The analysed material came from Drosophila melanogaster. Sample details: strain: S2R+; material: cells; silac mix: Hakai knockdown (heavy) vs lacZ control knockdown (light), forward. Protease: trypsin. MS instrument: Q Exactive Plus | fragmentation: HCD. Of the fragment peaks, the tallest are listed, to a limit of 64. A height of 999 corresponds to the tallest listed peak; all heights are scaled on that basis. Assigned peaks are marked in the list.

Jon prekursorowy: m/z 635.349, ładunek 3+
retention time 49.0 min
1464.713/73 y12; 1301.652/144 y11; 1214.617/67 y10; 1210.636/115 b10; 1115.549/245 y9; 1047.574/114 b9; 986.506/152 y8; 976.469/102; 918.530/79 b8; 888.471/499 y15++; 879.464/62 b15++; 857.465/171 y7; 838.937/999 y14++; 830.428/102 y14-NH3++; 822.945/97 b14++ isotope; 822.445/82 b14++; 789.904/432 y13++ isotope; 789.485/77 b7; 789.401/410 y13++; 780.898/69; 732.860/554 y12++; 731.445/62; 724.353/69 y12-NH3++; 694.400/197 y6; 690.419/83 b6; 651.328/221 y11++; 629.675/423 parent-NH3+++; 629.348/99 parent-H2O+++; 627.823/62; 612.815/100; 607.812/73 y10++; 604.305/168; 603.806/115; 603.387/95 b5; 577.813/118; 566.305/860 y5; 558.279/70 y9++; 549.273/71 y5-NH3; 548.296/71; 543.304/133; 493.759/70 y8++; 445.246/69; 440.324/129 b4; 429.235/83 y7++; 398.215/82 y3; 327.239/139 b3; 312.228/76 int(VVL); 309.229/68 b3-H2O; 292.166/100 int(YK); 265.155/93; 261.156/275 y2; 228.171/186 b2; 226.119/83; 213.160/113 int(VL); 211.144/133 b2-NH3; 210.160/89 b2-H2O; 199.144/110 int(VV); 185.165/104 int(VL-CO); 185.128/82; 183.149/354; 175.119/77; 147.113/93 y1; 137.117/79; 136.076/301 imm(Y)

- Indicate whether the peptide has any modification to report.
  No, none to report.

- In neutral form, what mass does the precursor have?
  The m/z less the proton mass (1.00728), all multiplied by 3, is 1903.025 Da.

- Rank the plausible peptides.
  KVVLYSVEEYKPAHNK
Chance of being right: 0.99
Competing matches: none close

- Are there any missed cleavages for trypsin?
  The sequence shows 1: after K1.

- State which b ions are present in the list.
  b2, b3, b4, b5, b6, b7, b8, b9, b10, b14 and b15.

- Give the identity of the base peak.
  m/z 838.937 is y14++: the last 14 residues (VLYSVEEYKPAHNK), charge 2+.